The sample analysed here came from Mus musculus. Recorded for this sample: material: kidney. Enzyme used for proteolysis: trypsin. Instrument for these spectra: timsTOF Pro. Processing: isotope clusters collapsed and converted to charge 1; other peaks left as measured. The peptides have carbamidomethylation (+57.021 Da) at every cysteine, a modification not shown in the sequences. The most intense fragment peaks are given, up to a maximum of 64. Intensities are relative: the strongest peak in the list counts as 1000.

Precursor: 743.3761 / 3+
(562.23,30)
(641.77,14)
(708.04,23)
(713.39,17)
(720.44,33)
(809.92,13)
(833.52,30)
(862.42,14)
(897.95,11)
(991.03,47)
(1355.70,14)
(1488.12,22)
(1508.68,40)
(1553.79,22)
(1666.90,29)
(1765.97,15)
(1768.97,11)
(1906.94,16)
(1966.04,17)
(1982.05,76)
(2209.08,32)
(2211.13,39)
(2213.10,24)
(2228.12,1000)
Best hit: SCSQVLEHQPDNIK(hib)ALFR
How sure: low, 40%
Annotated peaks: 720.44 y5, 833.52 y6 +I, 1666.90 y13, 1765.97 y14 +V, 991.03 y16++ +SQ, 562.23 b5, 1508.68 b13, 1906.94 b16 +K(hib)AL, 2228.12 parent